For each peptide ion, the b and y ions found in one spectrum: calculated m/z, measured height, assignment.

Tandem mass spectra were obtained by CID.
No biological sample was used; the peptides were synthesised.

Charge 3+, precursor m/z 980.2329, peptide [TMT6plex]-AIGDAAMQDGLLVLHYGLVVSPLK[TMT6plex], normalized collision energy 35
* 301.207 5 b1
* 376.276 27 y1
* 386.760 2 y5^2+
* 414.291 8 b2
* 471.313 7 b3
* 489.360 7 y2
* 492.836 1 y7^2+
* 521.347 2 y8^2+
* 586.413 96 y3
* 602.879 1 y9^2+
* 657.377 8 b5
* 671.408 18 y10^2+
* 673.445 83 y4
* 727.950 2 y11^2+
* 728.414 37 b6
* 772.513 78 y5
* 777.484 8 y12^2+
* 834.026 12 y13^2+
* 859.455 22 b7
* 867.974 64 b15^2+
* 871.581 48 y6
* 890.569 10 y14^2+
* 919.079 27 y15^2+
* 949.506 92 b16^2+
* 984.665 8 y7
* 987.513 8 b8
* 1034.559 75 b18^2+
* 1040.622 13 y17^2+
* 1041.687 71 y8
* 1084.093 58 b19^2+
* 1102.540 36 b9
* 1106.142 3 y18^2+
* 1133.627 100 b20^2+
* 1141.661 6 y19^2+
* 1159.562 20 b10
* 1177.143 50 b21^2+
* 1204.750 92 y9
* 1225.669 5 b22^2+
* 1234.693 3 y21^2+
* 1263.204 11 y22^2+
* 1272.646 17 b11
* 1282.211 9 b23^2+
* 1319.746 4 y23^2+
* 1341.809 37 y10
* 1385.730 16 b12
* 1454.893 18 y11
* 1484.798 25 b13
* 1553.962 5 y12
* 1597.882 35 b14
* 1667.046 2 y13

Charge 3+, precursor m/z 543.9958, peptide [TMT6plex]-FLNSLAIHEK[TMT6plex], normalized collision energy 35
* 321.692 94 y3^2+
* 376.276 58 y1
* 377.239 11 b1
* 378.234 21 y4^2+
* 413.753 12 y5^2+
* 470.295 3 y6^2+
* 490.323 6 b2
* 505.318 100 y2
* 513.811 3 y7^2+
* 563.335 31 b8^2+
* 570.832 4 y8^2+
* 604.366 5 b3
* 627.374 6 y9^2+
* 627.856 41 b9^2+
* 642.377 83 y3
* 691.398 24 b4
* 755.461 12 y4
* 804.482 16 b5
* 826.498 6 y5
* 875.519 61 b6
* 988.603 58 b7

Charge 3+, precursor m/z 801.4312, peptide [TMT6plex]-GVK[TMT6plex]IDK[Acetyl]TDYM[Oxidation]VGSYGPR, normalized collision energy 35
* 287.192 1 b1
* 329.193 1 y3
* 372.263 4 b3^2+
* 386.260 2 b2
* 428.805 5 b4^2+
* 486.318 100 b5^2+
* 492.257 1 y4
* 571.371 12 b6^2+
* 579.289 3 y5
* 580.756 2 y10^2+
* 621.895 11 b7^2+
* 631.280 4 y11^2+
* 636.310 10 y6
* 679.408 97 b8^2+
* 716.332 2 y12^2+
* 735.378 8 y7
* 743.518 2 b3
* 760.940 19 b9^2+
* 773.846 2 y13^2+
* 830.388 2 y14^2+
* 834.458 5 b10^2+
* 856.602 2 b4
* 882.414 2 y8
* 883.992 5 b11^2+
* 912.503 4 b12^2+
* 956.019 1 b13^2+
* 971.629 3 b5
* 1009.017 2 y15^2+
* 1037.550 2 b14^2+
* 1045.477 15 y9
* 1058.551 2 y16^2+
* 1066.061 4 b15^2+
* 1114.587 7 b16^2+
* 1160.504 3 y10
* 1261.552 3 y11
* 1431.657 15 y12

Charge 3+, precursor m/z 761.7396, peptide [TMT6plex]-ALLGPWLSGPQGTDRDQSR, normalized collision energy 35
* 301.207 12 b1
* 331.172 30 y5^2+
* 390.210 30 y3
* 414.291 18 b2
* 467.720 4 y8^2+
* 505.237 7 y4
* 527.375 16 b3
* 531.750 1 y9^2+
* 580.276 6 y10^2+
* 584.397 29 b4
* 608.787 9 y11^2+
* 652.303 6 y12^2+
* 661.338 6 y5
* 681.450 3 b5
* 708.845 8 y13^2+
* 776.365 2 y6
* 801.885 3 y14^2+
* 850.411 15 y15^2+
* 867.529 17 b6
* 877.412 2 y7
* 878.922 23 y16^2+
* 889.991 8 b15^2+
* 934.434 2 y8
* 935.464 23 y17^2+
* 947.505 100 b16^2+
* 980.613 12 b7
* 992.006 27 y18^2+
* 1011.534 7 b17^2+
* 1055.050 10 b18^2+
* 1062.492 18 y9
* 1067.645 8 b8
* 1124.667 5 b9
* 1349.778 1 b11
* 1622.874 10 b14

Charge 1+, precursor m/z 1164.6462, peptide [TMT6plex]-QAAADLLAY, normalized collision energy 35
* 358.229 5 b1
* 429.266 7 b2
* 500.303 10 b3
* 571.340 10 b4
* 686.367 79 b5
* 799.451 62 b6
* 912.535 95 b7
* 983.572 100 b8